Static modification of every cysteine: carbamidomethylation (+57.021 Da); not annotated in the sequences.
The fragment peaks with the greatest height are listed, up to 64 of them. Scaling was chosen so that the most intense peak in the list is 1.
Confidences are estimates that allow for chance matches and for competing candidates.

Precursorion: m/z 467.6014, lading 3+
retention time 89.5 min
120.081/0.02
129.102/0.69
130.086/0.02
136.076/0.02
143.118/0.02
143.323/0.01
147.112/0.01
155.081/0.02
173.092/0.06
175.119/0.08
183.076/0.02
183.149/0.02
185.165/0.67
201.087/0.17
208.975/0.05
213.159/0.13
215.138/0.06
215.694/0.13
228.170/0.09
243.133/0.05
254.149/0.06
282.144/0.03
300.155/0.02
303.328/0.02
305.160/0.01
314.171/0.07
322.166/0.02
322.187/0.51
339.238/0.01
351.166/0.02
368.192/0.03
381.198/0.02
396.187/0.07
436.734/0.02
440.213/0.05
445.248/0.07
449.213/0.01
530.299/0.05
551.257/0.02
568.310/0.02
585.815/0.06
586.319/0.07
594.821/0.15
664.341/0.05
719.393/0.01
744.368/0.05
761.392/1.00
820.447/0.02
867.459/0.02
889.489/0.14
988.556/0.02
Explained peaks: 761.392 = y6, 185.165 = a2, 322.187 = y2, 201.087 = int(EA), 594.821 = y10^2+, 889.489 = y7, 213.159 = b2, 228.170 = int(VK), 175.119 = y1, 445.248 = y7^2+, 586.319 = y10-18^2+ iso1, 314.171 = int(IEA), 585.815 = y10-18^2+, 215.138 = int(IE-28), 173.092 = int(EA-28), 243.133 = int(IE), 440.213 = int(PLND), 664.341 = y5, 530.299 = y9^2+, 744.368 = y6-17, 282.144 = int(EAV-18), 381.198 = y6^2+, 120.081 = Imm-F, 300.155 = int(EAV), 551.257 = y4, 183.076 = int(EA-18), 988.556 = y8, 436.734 = y7-17^2+, 339.238 = int(KPL), 305.160 = y2-17
Candidates, best first:
1. VIEAVKPLNDFR (prob. 99%)
Modified residues: none; Elemental formula: C64H105N17O18; Error: +0.0 ppm; Share of listed intensity explained: 74%; Bond coverage: 9 of 11; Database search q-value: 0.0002; From protein: Porphobilinogen deaminase (hemC, B9L8M3); Residues: 209-220

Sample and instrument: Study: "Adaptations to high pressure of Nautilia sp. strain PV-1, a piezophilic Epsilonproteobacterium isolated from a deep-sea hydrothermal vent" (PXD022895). This sample is of Nautilia sp. PV-1 origin. Sample conditions: strain: PV-1; material: cells; genome: NZ_CP026530. enzyme=trypsin. Spectrometer: Q Exactive HF.